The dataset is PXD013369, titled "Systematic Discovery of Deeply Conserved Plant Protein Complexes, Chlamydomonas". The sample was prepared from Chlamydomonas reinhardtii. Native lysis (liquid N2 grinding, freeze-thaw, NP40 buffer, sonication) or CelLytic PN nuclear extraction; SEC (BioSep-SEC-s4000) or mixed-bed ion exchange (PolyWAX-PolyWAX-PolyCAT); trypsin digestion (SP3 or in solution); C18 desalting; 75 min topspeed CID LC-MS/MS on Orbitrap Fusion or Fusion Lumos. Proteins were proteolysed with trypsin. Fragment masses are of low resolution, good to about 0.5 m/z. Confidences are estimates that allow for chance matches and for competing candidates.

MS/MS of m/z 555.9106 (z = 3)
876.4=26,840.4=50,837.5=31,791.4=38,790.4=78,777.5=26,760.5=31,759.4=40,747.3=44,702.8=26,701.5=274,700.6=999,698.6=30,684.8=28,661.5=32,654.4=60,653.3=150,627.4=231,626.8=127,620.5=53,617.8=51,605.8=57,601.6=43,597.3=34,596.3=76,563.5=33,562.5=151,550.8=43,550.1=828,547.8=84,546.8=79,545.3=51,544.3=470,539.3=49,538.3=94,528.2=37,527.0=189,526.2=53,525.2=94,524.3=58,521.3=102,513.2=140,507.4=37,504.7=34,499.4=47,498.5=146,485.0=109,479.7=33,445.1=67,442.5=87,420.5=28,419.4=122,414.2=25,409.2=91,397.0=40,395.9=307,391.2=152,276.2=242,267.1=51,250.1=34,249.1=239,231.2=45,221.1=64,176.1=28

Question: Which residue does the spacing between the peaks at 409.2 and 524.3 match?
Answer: The difference is 115.1, which corresponds to aspartate (D), residue mass 115.0.

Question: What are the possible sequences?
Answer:
#1 EHFEAYVHEDYAR - 99%

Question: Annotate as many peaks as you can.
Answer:
  249.1 b(2)-H2O
  267.1 b(2)
  391.2 y(3)-H2O
  395.9 y(6)++
  409.2 y(3)
  414.2 b(3)
  498.5 b(8)-H2O++
  513.2 y(12)+++
  524.3 y(4)
  525.2 b(4)-H2O
  527.0 y(8)++
  550.1 parent-H2O+++
  562.5 y(9)++
  596.3 b(5)-H2O
  597.3 b(5)-H2O isotope
  626.8 y(10)++
  653.3 y(5)
  654.4 y(5) isotope
  700.6 y(11)++
  777.5 b(6)
  790.4 y(6)
  791.4 y(6) isotope
  876.4 b(7)

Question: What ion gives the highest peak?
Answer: m/z 700.6 corresponds to y(11)++, i.e. the last 11 residues (FEAYVHEDYAR), charge 2+.

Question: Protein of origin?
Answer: Ribosome assembly factor mrt4 (CHLRE_06g261700v5, A0A2K3DMS1), residues 115 to 127.

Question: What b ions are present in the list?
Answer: b2, b3, b6 and b7.

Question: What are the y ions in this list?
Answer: y3, y4, y5, y6, y8, y9, y10, y11 and y12.